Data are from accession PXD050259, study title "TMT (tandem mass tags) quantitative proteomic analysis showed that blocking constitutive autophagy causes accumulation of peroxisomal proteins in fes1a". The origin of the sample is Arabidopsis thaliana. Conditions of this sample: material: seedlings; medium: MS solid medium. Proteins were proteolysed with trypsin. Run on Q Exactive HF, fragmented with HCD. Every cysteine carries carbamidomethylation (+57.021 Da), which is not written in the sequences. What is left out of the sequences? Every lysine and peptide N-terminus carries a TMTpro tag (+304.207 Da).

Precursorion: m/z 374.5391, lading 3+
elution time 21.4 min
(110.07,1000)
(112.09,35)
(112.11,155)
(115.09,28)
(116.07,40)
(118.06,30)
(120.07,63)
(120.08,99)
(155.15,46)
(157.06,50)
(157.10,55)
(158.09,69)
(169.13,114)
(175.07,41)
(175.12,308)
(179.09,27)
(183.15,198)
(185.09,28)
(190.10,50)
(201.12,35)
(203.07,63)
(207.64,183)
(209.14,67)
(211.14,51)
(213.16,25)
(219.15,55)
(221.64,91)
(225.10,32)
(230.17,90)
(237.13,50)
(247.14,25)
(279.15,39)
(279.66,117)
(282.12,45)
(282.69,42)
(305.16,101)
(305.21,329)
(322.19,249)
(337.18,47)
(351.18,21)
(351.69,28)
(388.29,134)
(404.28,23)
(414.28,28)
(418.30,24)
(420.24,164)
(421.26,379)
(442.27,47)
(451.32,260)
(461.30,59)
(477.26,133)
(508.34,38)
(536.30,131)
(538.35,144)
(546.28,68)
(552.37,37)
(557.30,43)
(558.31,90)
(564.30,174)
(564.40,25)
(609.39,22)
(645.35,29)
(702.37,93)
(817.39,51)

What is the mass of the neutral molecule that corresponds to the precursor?
Taking the proton mass 1.00728 off the m/z and then multiplying by 3 gives 1120.595 Da.

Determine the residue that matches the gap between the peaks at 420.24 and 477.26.
A gap of 57.02 fits glycine (G), residue mass 57.02.

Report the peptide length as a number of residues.
It contains 7 residues.

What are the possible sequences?
DGSHVFR
Est. probability: 99%

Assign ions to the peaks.
110.07 Imm-H
112.09 Imm-R-NH3
120.08 Imm-F
158.09 y1-NH3
175.12 y1
209.14 int(HV-CO)
219.15 int(VF-CO)
225.10 int(SH)
237.13 int(HV)
247.14 int(VF)
279.66 y4²⁺
282.12 int(GSH)
305.16 y2-NH3
305.21 tag ion
322.19 y2
351.18 b4²⁺
351.69 y6²⁺
420.24 b1
421.26 y3
477.26 b2
536.30 a3
546.28 b3-H2O
558.31 y4
564.30 b3
645.35 y5
702.37 y6